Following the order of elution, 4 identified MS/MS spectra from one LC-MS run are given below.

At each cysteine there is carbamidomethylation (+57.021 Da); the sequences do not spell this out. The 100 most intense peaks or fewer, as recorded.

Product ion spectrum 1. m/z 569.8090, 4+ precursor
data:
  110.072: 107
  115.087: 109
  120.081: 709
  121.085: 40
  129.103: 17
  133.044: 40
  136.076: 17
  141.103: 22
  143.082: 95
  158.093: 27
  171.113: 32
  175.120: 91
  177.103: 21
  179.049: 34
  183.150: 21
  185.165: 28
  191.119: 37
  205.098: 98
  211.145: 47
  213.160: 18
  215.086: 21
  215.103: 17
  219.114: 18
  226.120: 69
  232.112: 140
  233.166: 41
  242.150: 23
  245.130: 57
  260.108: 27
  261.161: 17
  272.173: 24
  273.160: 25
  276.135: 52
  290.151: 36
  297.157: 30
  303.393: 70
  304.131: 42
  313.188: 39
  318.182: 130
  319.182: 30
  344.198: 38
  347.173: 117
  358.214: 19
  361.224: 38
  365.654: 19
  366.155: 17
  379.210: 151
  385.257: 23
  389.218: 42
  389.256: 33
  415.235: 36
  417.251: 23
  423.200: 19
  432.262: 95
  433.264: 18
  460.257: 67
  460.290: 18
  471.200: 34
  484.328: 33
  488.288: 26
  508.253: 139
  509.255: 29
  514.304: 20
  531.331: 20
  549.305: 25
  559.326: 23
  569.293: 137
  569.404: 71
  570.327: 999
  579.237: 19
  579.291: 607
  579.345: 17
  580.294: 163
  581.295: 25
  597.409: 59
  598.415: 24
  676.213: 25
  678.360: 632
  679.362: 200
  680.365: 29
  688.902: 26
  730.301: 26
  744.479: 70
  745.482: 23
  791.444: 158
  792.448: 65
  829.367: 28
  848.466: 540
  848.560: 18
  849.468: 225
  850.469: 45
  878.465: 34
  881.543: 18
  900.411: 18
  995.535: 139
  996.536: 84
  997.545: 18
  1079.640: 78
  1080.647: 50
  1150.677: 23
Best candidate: CVAFHDVAPQAPTHFLVIPR at M+1 - 85% or other - 15%
Share of listed intensity explained: 23%
From protein: Histidine triad nucleotide binding protein 1, isoform A (HINT1, Q8STA5)
Order not shown by the fragments: C1-V2, A3-D6, P9-Q10, P12-T13
Peak identities:
ion	m/z
immonium F	120.081
a2	232.112
VAF internal	318.182
immonium H	110.072
y1	175.120
y9	1079.640
y6	744.479
y5	597.409
y9 13C	1080.647
immonium F 13C	121.085
a1	133.044
AFHD internal	471.200
y4	484.328
APQ internal	297.157
VAF internal 13C	319.182
b7	829.367
y1-NH3	158.093
b2	260.108
b6	730.301
y2	272.173
y5 13C	598.415
y3	385.257
y6 13C	745.482
y10	1150.677
HDVA internal	423.200
b6++	365.654
b8	900.411
y7	881.543
b6++ 13C	366.155

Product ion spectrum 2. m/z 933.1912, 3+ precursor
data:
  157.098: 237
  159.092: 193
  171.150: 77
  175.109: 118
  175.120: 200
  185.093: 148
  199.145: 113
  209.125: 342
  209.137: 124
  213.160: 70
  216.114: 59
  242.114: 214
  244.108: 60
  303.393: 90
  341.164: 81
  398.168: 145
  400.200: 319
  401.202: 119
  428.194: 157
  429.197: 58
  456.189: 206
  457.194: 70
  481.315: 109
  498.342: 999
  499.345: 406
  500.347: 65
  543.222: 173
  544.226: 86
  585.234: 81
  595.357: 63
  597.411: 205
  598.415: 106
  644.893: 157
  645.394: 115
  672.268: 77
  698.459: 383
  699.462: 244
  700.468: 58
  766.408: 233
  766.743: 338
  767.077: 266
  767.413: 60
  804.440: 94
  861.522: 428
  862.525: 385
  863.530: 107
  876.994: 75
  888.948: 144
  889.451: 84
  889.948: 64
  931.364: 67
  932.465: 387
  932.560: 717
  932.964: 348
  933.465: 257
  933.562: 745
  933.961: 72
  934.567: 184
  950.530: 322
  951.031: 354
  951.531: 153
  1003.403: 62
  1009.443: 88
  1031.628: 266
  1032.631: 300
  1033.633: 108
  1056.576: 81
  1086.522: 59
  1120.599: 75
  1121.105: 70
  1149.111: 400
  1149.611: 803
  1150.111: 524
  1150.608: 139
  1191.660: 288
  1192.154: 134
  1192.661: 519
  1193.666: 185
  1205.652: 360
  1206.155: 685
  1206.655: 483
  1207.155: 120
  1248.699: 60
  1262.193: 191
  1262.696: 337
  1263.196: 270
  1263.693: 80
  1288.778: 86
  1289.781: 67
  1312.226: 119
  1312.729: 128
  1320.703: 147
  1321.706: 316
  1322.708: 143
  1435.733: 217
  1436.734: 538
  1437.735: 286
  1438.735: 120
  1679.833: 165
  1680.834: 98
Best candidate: IRKGPAPLNLEVPTHEFPNEGLLVVG at M+1 - 90%
Share of listed intensity explained: 29%
From protein: Cytochrome b-c1 complex subunit Rieske, mitochondrial (RFeSP, Q9VQ29)
Order not shown by the fragments: I1-E11, P13-E16, P18-E20, V25-G26
Peak identities:
ion	m/z
b21++ 13C	1149.611
b22++ 13C	1206.155
b21++ 13C2	1150.111
b22++ 13C2	1206.655
b21++	1149.111
b22++	1205.652
b17++ 13C	951.031
b23++ 13C	1262.696
b17++	950.530
b23++ 13C2	1263.196
y2-H2O	157.098
b23++	1262.193
b12++	644.893
b17++ 13C2	951.531
b21++ 13C3	1150.608
b22++ 13C3	1207.155
y2	175.109
b12++ 13C	645.394
b12	1288.778
b23++ 13C3	1263.693
b20++	1120.599
b16++	876.994
b20++ 13C	1121.105
b12 13C	1289.781
b11++	595.357

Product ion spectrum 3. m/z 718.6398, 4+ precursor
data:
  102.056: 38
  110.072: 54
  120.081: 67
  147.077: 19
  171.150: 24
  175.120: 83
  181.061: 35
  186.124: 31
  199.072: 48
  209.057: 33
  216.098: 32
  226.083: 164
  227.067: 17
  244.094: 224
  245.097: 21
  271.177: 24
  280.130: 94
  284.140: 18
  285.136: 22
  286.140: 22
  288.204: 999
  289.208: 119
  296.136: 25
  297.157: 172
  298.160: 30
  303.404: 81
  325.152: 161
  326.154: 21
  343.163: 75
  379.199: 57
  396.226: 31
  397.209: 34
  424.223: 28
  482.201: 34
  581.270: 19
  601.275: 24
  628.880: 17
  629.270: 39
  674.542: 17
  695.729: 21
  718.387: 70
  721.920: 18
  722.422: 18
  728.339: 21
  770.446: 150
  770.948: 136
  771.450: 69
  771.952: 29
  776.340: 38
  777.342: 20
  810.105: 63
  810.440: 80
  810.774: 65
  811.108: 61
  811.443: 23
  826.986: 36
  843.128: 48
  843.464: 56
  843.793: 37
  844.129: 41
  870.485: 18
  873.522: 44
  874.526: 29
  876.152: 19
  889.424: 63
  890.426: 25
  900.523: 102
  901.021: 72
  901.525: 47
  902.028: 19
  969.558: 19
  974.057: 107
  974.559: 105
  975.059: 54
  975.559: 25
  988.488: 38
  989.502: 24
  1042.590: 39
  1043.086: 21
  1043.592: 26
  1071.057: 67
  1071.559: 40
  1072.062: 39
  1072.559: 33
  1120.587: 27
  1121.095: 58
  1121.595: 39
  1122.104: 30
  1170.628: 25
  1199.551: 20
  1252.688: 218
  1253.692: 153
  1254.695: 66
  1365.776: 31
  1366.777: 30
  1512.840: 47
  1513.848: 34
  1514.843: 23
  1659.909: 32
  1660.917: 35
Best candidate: ENVVGEGTHFFIPWVQRPIIFDIR at M+2 - 99%
Share of listed intensity explained: 63%
From protein: Prohibitin 1 (Phb1, P24156)
Order not shown by the fragments: E1-N2, G5-T8, V15-R17, P18-D22
Peak identities:
ion	m/z
y2	288.204
b2	244.094
b2-H2O	226.083
b3-H2O	325.152
y12++	770.446
y12++ 13C	770.948
y2 13C	289.208
y15++	974.057
y15++ 13C	974.559
y14++	900.523
y1	175.120
y20+++ 13C	810.440
b3	343.163
y14++ 13C	901.021
y12++ 13C2	771.450
immonium F	120.081
y20+++ 13C2	810.774
y20+++	810.105
y20+++ 13C3	811.108
y21+++ 13C	843.464
immonium H	110.072
y15++ 13C2	975.059
y21+++	843.128
y14++ 13C2	901.525
y7	873.522
y21+++ 13C3	844.129
y16++	1042.590
a1	102.056
y21+++ 13C2	843.793
y13++	826.986
a2	216.098
y12++ 13C3	771.952
y7 13C	874.526
b4-H2O	424.223
y16++ 13C2	1043.592
y15++ 13C3	975.559
GTH internal	296.136
y2-NH3	271.177
HF internal	285.136
VGE internal	286.140
b3-H2O 13C	326.154
b2 13C	245.097
y16++ 13C	1043.086
b11-H2O	1199.551
y22+++	876.152
y14++ 13C3	902.028
y11++	721.920
PW internal	284.140
y11++ 13C	722.422
y10++	628.880
b2-NH3	227.067

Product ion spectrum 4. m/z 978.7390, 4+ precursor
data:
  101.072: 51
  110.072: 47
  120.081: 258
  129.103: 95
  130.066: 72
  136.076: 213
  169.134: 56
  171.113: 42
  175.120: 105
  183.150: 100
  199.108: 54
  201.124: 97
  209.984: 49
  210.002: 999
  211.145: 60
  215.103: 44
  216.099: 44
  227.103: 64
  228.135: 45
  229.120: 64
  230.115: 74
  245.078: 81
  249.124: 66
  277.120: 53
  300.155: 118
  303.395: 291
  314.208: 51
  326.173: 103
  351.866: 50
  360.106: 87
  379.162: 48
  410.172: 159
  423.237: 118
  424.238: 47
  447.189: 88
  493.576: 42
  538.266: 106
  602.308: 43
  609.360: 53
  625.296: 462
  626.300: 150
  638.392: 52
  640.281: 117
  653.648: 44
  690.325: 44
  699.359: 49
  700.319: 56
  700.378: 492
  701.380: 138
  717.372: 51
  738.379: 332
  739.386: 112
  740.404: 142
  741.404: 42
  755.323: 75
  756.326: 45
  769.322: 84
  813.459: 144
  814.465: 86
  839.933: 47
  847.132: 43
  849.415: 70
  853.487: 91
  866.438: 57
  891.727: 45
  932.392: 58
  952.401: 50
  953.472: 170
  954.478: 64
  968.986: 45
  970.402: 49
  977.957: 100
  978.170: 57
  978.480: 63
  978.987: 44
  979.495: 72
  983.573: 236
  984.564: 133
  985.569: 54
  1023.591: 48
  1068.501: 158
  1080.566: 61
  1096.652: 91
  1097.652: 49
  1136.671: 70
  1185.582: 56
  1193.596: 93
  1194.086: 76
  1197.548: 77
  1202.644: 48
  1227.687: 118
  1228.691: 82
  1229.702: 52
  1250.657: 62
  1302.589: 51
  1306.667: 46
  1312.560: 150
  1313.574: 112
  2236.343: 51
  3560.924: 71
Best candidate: EFLNNVTSDKEGILHLFPWSGIVDEDSQLSDTFR at M+3 - 85% or other - 15%
Share of listed intensity explained: 29%
From protein: Proline dehydrogenase 1, mitochondrial (slgA, Q04499)
Order not shown by the fragments: E1-F2, L3-V23, T32-F33
Peak identities:
ion	m/z
y5	625.296
y6	738.379
immonium F	120.081
y8	953.472
y9	1068.501
y5 13C	626.300
y11	1312.560
y3	423.237
EGI internal	300.155
y6 13C	739.386
y11 13C	1313.574
y4	538.266
y1	175.120
DED internal	360.106
y10	1197.548
a2	249.124
y8 13C	954.478
y7	866.438
b2	277.120
immonium Q	101.072
immonium H	110.072
y3 13C	424.238

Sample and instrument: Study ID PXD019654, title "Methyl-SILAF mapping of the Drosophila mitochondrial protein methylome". The sample originates from Drosophila melanogaster. Digested with trypsin. Peptides were fragmented with HCD.